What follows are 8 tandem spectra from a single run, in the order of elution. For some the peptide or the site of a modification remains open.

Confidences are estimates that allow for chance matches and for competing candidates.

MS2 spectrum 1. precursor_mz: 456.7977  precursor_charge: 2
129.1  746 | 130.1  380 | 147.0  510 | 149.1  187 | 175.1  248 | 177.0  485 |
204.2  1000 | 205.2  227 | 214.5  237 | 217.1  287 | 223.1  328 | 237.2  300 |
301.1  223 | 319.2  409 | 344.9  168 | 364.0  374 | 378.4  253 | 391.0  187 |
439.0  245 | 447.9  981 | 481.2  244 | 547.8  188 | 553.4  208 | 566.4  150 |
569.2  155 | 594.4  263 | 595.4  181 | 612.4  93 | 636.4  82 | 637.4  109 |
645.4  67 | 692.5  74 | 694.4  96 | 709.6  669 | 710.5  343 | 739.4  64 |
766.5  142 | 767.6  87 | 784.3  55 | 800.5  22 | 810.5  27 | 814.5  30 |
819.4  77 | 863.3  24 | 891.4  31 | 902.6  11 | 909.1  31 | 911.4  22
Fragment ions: precursor-H2O²⁺ 447.9 | y1-H2O 129.1 | y1 147.0 | b6²⁺ 319.2 | b7 766.5 | b6 637.4 | b7 M+1 767.6 | y7 784.3
Best match: KLKPGLEK (0.55)

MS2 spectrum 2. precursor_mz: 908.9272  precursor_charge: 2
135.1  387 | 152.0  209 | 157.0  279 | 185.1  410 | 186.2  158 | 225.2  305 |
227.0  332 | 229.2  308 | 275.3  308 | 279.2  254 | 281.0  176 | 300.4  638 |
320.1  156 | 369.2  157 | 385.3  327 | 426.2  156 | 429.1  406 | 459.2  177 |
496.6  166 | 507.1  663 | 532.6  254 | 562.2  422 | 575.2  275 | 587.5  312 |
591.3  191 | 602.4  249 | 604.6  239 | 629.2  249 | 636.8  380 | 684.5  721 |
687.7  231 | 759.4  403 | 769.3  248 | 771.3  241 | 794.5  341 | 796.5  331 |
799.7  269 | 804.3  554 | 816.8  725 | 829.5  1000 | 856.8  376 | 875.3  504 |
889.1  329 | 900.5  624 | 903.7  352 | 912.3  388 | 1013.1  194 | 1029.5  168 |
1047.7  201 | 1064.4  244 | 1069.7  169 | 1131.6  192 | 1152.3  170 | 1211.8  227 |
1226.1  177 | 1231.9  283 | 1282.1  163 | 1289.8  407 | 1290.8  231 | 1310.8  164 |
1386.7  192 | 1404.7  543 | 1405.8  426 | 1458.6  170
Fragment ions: y7 829.5 | y14²⁺ 816.8 | y12 1404.7 | y12 M+1 1405.8 | b2 185.1 | y13²⁺ 759.4 | a4 385.3 | y2 275.3 | y12-H2O 1386.7
Best match: ALDIDSDEEPEAKEQK (0.90)
Calculated mass: 1815.8374 Da
Share of listed intensity explained: 21%
From protein: Rho guanine nucleotide exchange factor 26 (Arhgef26, D3YYY8)
Protein's organism: Mus musculus

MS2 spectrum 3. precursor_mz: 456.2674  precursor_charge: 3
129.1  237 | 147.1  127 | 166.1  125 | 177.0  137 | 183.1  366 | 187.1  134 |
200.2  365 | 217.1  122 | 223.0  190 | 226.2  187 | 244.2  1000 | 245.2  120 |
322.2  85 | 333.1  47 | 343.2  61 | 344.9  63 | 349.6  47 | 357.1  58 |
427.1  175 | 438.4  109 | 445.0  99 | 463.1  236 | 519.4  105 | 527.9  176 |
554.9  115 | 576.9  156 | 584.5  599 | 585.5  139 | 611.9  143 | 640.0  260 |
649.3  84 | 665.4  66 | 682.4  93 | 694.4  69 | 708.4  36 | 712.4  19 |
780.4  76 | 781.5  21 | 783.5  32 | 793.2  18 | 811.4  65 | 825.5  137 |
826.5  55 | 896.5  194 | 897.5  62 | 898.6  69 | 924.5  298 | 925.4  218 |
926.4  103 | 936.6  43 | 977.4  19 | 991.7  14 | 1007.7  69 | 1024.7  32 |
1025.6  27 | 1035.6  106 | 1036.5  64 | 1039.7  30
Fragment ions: y2 244.2 | y10²⁺ 584.5 | b2-NH3 183.1 | b2 200.2 | y1-H2O 129.1 | y2-H2O 226.2 | y9²⁺ 527.9 | y1 147.1 | b8-H2O²⁺ 438.4 | y3 343.2 | b9 1024.7
Best match: AQLEVRPVMVPK (0.99)
Calculated mass: 1365.7802 Da
Share of listed intensity explained: 41%
From protein: Roundabout homolog 1 (Robo1, O89026)
Protein's organism: Mus musculus

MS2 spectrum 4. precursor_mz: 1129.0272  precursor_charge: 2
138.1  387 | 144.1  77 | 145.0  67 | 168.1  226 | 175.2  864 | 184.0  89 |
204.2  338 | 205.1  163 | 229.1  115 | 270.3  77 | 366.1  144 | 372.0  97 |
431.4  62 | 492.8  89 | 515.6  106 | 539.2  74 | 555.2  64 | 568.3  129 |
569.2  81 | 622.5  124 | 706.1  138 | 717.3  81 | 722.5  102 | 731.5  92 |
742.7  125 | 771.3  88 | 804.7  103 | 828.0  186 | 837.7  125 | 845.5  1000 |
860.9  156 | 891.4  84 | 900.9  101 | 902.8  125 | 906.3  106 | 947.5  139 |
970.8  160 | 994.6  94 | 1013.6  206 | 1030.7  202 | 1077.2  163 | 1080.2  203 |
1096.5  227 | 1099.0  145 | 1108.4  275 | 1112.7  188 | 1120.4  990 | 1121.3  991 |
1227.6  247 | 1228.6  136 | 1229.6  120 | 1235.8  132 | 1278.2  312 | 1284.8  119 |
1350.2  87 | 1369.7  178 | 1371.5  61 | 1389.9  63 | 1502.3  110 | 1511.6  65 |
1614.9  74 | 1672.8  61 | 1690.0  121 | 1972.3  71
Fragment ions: y14²⁺ 845.5 | precursor-H2O²⁺ 1120.4 | y1 175.2 | b11 1227.6 | y8-NH3 1013.6 | y8 1030.7 | b10 1112.7 | y11-H2O 1369.7 | b11 M+1 1228.6 | b5 568.3 | y14 1690.0 | y14-NH3 1672.8
Best match: HMALDMGNEIDTQNRQIDR (0.90)
Calculated mass: 2256.0375 Da
Share of listed intensity explained: 36%
From protein: Synaptosomal-associated protein 25 (Snap25, P60879)
Protein's organism: Mus musculus

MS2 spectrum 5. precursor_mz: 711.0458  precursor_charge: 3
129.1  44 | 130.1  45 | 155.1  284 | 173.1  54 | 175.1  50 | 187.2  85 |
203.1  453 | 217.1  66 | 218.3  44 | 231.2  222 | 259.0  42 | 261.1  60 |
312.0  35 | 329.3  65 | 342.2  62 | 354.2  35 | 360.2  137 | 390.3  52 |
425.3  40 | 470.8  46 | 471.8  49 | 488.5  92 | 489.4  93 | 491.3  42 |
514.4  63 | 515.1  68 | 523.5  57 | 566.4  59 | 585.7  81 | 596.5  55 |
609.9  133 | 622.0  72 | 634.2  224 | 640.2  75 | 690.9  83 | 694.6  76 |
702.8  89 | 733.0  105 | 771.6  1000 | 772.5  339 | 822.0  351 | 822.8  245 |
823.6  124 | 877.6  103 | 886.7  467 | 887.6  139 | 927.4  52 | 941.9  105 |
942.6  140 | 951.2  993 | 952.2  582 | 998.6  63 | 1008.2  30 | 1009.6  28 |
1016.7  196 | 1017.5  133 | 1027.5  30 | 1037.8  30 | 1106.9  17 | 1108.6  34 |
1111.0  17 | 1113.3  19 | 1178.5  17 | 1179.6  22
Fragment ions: y13²⁺ 771.6 | y16²⁺ 951.2 | y15²⁺ 886.7 | a2 203.1 | y14²⁺ 822.0 | b2 231.2 | y17²⁺ 1016.7 | b3 360.2 | y15-H2O²⁺ 877.6 | b4 489.4 | y8²⁺ 488.5 | b3-H2O 342.2 | y9²⁺ 566.4 | y1-NH3 130.1 | y1-H2O 129.1
Best match: VMEETPSILRVPYEPSRK (0.99)
Calculated mass: 2130.1143 Da
Share of listed intensity explained: 50%
From protein: Rab11 family-interacting protein 2 (Rab11fip2, G3XA57)
Protein's organism: Mus musculus

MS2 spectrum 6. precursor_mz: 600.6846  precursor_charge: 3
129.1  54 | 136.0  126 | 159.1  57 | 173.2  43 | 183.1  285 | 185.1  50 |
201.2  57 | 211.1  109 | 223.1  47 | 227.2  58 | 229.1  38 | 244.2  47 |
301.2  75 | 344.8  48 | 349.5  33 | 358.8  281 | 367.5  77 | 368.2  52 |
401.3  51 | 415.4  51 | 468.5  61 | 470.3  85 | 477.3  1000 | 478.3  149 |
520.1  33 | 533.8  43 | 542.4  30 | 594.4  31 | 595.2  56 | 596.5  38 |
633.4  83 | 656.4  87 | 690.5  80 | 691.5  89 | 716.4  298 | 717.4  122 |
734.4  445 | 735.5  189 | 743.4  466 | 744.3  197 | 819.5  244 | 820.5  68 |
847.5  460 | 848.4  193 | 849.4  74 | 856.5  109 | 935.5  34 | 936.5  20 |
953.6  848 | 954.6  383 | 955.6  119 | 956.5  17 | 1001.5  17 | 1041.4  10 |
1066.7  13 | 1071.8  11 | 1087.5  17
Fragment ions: y9²⁺ 477.3 | y9 953.6 | y7 743.4 | b7 847.5 | b6 734.4 | y9 M+1 954.6 | y13²⁺ or b6-H2O 716.4 | b6-H2O²⁺ 358.8 | a7 819.5 | y7 M+1 744.3 | b7 M+1 848.4 | b6 M+1 735.5 | imm Y 136.0 | y8 856.5 | y6 656.4 | b4 470.3 | b5 633.4 | y3 301.2 | y2-NH3 227.2 | b3²⁺ 185.1 | y2 244.2 | y10²⁺ 533.8 | y9-H2O 935.5 | y5 542.4 | y10 1066.7
Best match: RVLTYTIPISNQLGPK (0.99)
Calculated mass: 1799.0305 Da
Share of listed intensity explained: 74%
From protein: Protein Aster-A (Gramd1a, Q8VEF1)
Protein's organism: Mus musculus

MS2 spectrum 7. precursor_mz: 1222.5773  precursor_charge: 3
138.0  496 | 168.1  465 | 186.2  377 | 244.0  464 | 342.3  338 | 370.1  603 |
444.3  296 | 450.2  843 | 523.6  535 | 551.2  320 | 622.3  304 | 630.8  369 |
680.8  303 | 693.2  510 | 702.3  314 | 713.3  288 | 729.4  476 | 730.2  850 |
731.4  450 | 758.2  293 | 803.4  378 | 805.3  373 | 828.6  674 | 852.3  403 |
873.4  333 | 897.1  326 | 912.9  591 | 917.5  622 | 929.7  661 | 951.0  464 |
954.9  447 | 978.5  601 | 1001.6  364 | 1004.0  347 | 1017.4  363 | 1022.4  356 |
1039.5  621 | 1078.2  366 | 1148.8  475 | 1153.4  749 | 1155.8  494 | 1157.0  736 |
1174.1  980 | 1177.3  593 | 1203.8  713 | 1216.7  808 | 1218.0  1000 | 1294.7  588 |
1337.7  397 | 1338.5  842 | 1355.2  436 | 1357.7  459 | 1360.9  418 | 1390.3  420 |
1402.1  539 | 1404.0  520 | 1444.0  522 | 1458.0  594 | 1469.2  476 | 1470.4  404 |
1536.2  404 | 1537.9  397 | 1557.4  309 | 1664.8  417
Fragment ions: b7 730.2 | y4 450.2 | precursor-H2O³⁺ 1216.7 | y22²⁺ 1153.4 | y23²⁺ 1203.8 | y10 978.5 | b26²⁺ 1402.1 | y7 693.2 | b7 M+1 731.4 | y13 1337.7 | y6 622.3 | b7-NH3 713.3
Best match: FVNPSGQPTPYATTQLIQANLSNNMNNGAGDSSEK (0.90)
Calculated mass: 3664.7064 Da
Share of listed intensity explained: 22%
From protein: Roundabout homolog 1 (Robo1, O89026)
Protein's organism: Mus musculus

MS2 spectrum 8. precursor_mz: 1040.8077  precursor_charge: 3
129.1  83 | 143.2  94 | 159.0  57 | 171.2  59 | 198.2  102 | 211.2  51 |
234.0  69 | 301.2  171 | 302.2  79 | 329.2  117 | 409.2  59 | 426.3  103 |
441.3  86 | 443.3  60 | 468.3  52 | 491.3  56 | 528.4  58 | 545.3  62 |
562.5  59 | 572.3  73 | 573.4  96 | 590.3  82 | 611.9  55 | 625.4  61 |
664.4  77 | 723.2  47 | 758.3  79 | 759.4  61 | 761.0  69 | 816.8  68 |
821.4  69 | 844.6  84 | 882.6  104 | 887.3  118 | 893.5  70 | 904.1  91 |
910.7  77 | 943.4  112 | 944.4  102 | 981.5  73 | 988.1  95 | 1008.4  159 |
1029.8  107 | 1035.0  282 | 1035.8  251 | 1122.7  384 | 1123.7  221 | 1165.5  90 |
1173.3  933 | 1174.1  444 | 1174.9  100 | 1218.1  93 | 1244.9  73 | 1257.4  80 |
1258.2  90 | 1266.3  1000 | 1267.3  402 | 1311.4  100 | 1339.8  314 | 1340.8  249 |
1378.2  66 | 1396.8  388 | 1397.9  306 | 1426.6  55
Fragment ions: y21²⁺ 1266.3 | y20²⁺ 1173.3 | y23²⁺ 1396.8 | y19²⁺ 1122.7 | y22²⁺ 1339.8 | precursor-H2O³⁺ 1035.0 | a4 301.2 | y17²⁺ 1008.4 | b4 329.2 | y16²⁺ 943.4 | y7 882.6 | b5-NH3 426.3 | b3-H2O 198.2 | b6-NH3 573.4 | y3 441.3 | y21³⁺ 844.6 | b6 590.3 | b7-H2O 758.3 | b6-H2O 572.3 | y8 981.5 | y22³⁺ 893.5 | y14²⁺ 821.4 | y5 625.4 | b5 443.3 | y8²⁺ 491.3
Best match: GTGINFWTNDEDETDVSEEVKEALHER (0.99)
Calculated mass: 3119.3956 Da
Share of listed intensity explained: 54%
From protein: Protein phosphatase 1 regulatory subunit 12B (Ppp1r12b, Q8BG95)
Protein's organism: Mus musculus

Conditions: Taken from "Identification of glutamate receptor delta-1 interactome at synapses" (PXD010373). Biological source: Mus musculus. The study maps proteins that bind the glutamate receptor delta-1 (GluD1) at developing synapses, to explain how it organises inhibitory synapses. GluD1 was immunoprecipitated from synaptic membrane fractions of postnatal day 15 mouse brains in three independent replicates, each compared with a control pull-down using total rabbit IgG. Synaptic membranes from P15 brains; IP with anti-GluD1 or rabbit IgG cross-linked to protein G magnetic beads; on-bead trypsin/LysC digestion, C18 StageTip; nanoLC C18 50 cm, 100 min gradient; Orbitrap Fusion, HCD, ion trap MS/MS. Conditions of this sample: strain: Swiss; material: brain synaptic membrane fraction; time: postnatal day 15; extract: immunoprecipitation, on-bead tryptic digest. Cleaved with trypsin. Setup: Orbitrap Fusion Lumos, HCD. Fragment tolerance: 0.5 m/z.